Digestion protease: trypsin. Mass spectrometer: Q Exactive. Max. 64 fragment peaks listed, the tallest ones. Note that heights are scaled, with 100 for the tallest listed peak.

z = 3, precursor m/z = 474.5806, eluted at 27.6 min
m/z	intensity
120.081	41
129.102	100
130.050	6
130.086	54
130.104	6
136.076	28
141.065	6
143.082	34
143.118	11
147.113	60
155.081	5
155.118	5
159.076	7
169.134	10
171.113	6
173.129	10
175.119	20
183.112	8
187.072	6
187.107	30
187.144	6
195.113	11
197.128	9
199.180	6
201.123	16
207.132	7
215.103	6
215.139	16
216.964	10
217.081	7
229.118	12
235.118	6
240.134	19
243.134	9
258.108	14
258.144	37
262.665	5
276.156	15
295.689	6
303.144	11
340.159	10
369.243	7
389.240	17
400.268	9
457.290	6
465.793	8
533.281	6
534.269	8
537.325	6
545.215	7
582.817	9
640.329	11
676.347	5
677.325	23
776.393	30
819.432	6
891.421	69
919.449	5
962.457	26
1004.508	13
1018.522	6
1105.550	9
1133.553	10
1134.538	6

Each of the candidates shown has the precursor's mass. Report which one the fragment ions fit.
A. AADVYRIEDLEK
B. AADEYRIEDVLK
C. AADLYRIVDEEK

The peptide is AADVYRIEDLEK (A). Per candidate, the matched b and y ions number 9 for A, 5 for B and 6 for C.

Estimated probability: 99%
Fragment annotation:
y1: 147.113
y2: 276.156
y3: 389.240
y8 2+: 533.281
y9 2+: 582.817
y10 2+: 640.329
b2: 143.082
b3: 258.108
b6: 676.347
y1-H2O: 129.102
y1-NH3: 130.086
y2-H2O: 258.144
internal DVYR: 534.269
imm Y: 136.076
y1-H2O isotope: 130.104